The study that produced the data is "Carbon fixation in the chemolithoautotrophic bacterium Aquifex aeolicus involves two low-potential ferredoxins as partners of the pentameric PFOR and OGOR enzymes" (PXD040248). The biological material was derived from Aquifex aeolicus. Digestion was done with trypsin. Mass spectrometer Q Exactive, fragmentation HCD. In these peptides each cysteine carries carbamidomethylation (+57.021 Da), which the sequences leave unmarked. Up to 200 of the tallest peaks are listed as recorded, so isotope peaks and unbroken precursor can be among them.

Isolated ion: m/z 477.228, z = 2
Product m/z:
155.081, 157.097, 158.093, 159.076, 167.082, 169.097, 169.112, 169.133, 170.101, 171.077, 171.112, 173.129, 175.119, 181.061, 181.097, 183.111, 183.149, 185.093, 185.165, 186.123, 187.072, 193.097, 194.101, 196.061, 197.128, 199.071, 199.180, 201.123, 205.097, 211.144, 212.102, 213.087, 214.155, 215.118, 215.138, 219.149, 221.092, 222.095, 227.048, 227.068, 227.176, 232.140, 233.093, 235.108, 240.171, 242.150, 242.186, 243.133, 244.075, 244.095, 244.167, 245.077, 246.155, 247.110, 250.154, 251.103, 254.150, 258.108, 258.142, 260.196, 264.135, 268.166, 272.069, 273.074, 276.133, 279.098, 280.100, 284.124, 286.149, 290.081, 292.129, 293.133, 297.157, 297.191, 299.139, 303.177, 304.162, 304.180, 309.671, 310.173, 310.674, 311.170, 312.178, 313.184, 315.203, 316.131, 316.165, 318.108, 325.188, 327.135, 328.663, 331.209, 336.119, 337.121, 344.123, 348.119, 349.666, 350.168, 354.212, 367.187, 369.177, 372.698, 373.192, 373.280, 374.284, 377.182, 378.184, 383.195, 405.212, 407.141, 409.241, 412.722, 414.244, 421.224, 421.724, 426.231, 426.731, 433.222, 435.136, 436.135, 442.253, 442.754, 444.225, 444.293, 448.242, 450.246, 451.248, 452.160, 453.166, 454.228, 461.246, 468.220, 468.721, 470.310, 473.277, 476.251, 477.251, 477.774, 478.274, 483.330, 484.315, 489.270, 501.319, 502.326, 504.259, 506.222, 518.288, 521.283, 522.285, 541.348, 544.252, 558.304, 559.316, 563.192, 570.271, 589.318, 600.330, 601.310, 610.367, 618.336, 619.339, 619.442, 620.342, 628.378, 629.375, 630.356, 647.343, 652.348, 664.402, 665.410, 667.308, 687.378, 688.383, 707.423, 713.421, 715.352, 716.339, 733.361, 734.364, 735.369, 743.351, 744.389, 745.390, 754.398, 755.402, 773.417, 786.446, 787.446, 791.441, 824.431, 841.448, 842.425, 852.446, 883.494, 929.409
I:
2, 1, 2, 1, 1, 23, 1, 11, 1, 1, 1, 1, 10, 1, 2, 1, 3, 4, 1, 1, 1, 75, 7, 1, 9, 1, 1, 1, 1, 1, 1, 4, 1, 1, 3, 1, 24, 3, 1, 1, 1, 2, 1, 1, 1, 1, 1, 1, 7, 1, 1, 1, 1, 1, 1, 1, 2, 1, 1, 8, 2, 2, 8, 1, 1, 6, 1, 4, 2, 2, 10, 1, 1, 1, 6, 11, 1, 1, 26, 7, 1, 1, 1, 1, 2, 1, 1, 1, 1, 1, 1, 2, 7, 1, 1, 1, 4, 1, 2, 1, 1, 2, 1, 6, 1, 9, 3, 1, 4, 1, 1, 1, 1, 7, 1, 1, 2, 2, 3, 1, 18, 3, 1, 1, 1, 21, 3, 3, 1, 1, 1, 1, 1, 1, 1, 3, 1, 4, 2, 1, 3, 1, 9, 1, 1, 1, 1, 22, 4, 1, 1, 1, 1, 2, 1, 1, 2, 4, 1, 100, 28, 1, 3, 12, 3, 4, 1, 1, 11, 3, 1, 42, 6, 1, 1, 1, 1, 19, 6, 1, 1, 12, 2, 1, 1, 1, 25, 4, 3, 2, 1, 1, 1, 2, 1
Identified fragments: y1 +R at 175.119; y2 +A at 246.155; y3 +G at 303.177; y4 +F at 450.246; y5 +A at 521.283; y6 +P at 618.336; y6(2+) at 309.671; y7 +D at 733.361; y7(2+) at 367.187; b2 +GY at 221.092; b3 +D at 336.119; y1-17 at 158.093; y3-17 at 286.149; y4-17 at 433.222; y5-17 at 504.259; y6-17 at 601.310; y7-18 at 715.352; y7-17 at 716.339; b3-18 at 318.108; a2 at 193.097; p-18(2+) at 468.220; internal PA at 169.097; internal DP-28 at 185.093; internal FG at 205.097; internal DP at 213.087; internal YD-28 at 251.103; internal AFG at 276.133; internal YD at 279.098; internal DPA at 284.124; internal PAF at 316.165; internal PAFGA at 444.225; internal PA 13C at 170.101; a2 13C at 194.101; b2 13C at 222.095; internal YD 13C at 280.100; y3 13C at 304.180; y6(2+) 13C at 310.173; y6(2+) 13C2 at 310.674; b3 13C at 337.121; y4 13C at 451.248; p-18(2+) 13C at 468.721; y5 13C at 522.285; y6 13C at 619.339; y6 13C2 at 620.342; y7 13C at 734.364; y7 13C2 at 735.369
Proposed peptide: GYDPAFGAR (99%)
PTMs: none
Formula: C43H60N12O13
Monoisotopic mass: 952.4403 Da
Cleavages seen: 7 of 8
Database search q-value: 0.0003
Protein match: Chaperone protein ClpB (clpB, O67588)
Residues: 935-943
Precursor neutral mass: 952.441 Da
Residues the ladder does not order: G1-Y2